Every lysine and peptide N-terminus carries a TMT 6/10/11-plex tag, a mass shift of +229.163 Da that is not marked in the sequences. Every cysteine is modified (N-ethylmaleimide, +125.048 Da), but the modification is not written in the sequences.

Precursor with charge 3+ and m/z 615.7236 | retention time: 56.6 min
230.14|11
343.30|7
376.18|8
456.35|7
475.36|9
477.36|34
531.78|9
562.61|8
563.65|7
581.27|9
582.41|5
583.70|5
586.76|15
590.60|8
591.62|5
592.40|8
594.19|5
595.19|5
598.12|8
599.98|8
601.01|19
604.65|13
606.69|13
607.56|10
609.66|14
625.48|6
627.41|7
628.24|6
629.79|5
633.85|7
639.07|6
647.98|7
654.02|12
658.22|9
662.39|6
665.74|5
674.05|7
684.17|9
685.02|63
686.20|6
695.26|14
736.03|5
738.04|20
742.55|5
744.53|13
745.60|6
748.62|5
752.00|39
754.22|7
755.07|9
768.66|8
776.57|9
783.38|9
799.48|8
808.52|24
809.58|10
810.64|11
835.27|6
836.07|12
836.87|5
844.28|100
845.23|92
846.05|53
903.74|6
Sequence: LLCVIKDTK
Reliability: very strong, 99%
PTMs: only the fixed ones; Formula: C76[13C]12H152N15[15N]3O21S; Calculated monoisotopic mass: 1844.1414 Da; Error: +4.1 ppm; Matched intensity: 25%; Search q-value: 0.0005; Protein's organism: Mus musculus; Residues whose order the peaks leave open: none
Fragment matches: 685.02 b(7)++, 752.00 y(8)++, 477.36 y(2), 695.26 y(7)++, 581.27 y(6)++, 531.78 y(5)++, 475.36 y(4)++, 783.38 b(4), 376.18 y(1), 592.40 y(3), 456.35 b(2), 627.41 b(6)++, 343.30 b(1)

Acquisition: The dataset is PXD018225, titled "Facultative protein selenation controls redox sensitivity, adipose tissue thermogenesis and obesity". This one is from Mus musculus. Protease: trypsin. The measurements used LTQ Orbitrap Velos as the mass spectrometer and CID for fragmentation. Expect fragment mass errors of up to 0.5 m/z.